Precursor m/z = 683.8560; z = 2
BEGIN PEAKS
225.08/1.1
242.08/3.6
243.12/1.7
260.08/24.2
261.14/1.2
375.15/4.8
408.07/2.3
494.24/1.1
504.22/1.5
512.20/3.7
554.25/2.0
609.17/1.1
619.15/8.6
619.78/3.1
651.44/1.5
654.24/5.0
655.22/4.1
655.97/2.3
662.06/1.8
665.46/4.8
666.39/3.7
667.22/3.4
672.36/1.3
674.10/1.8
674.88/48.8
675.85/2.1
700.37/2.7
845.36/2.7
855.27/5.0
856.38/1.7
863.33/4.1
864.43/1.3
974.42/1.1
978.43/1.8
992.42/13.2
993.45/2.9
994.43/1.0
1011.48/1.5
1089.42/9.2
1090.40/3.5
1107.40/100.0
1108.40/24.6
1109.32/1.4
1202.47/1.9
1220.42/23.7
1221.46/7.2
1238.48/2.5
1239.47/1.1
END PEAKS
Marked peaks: y2-18 242.08, y2 260.08, y3 375.15, b4-18 494.24, b4 512.20, y10(2+) 619.15, p-18(2+) 674.88, b6 700.37, b7-18 845.36, y7 855.27, y7+i 856.38, b7 863.33, b7+i 864.43, b8 992.42, b9-18 1089.42, b9 1107.40, b9+i 1108.40, b10-18 1202.47, b10 1220.42, b10+i 1221.46
Likeliest peptide: ELLRGMYEDLK
Certainty: 0.99
Calculated monoisotopic mass: 1365.6962 Da

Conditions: The sample: run type: standard; material: synthetic tryptic peptide pool. Instrument: Orbitrap Fusion ETD (fragmentation by CID). Low-resolution MS/MS; allow 0.5 m/z on fragment masses. The peptides are synthetic standards.